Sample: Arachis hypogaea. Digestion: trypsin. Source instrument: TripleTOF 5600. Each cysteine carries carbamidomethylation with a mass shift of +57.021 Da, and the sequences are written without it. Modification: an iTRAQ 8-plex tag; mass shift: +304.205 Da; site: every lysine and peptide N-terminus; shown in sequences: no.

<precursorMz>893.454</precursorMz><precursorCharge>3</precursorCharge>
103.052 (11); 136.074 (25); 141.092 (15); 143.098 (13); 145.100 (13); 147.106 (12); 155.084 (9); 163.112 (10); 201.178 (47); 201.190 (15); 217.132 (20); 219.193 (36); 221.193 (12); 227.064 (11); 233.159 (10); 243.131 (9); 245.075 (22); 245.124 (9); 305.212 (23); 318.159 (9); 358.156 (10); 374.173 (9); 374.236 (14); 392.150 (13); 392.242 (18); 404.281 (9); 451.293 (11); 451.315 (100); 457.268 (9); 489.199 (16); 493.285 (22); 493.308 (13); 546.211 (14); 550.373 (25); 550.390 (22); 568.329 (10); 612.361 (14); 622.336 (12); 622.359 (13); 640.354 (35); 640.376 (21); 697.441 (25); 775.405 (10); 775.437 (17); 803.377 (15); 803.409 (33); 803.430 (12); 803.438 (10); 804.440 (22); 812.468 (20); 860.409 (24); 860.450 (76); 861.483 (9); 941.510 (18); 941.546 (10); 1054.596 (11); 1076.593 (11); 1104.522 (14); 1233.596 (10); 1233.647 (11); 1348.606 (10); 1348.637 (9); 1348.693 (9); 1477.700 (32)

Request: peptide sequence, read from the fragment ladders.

Precursor m/z 893.454 at 3+ works out to 2677.340 Da neutral mass.

Reading the y ions from the C-terminus, with water plus a proton (19.018) as the start:
y1 451.315: +432.297 = K(+304.21)
y2 550.390: +99.075 = V
y3 697.441: +147.051 = F
y4 812.468: +115.027 = D
y5 941.510: +129.042 = E
y6 1054.596: +113.086 = L/I
Remainder from the last y ion to MH+: 1623.75 = an unassigned stretch

Beginning at a proton (1.007), read the b ions from the N-terminus:
b1 392.242: +391.235 = S with the terminal +304.21
b2 493.285: +101.043 = T
b3 640.354: +147.069 = F
b4 803.430: +163.076 = Y
b5 860.450: +57.020 = G
b ion 1233.596: +373.146 = an unassigned stretch
b ion 1348.637: +115.041 = D

Between the cleavages of b 1348.637 and y 1054.596, by the precursor mass: 276.12 = tentatively E + F, order unknown

Combined: STFYG<373.146>D<276.12>LEDFVK. These steps give only the mass of each gap. Mass does not tell L from I, so L stands for either.

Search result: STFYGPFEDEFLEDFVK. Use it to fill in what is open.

- PFE: calculated 373.164, observed 373.146
- EF: calculated 276.111, observed 276.12
Peptide mass: 2677.341 Da (calculated).

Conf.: firm, 99%
Marked peaks: y1 = 451.32; b5 = 860.45; b3 = 640.35; b10 = 1477.70; y3 = 697.44; imm. Y = 136.07; intact tag = 305.21; b2 = 493.29; y2 = 550.39; internal ED = 245.08; y4 = 812.47; internal PF-28 = 217.13; b1 = 392.24; y5 = 941.51; a3 = 612.36; b3-18 = 622.36; b4 = 803.43; internal ED-18 = 227.06; y6 = 1054.60; internal LED = 358.16; b8 = 1233.60; b9 = 1348.64; internal PF = 245.12; internal LE = 243.13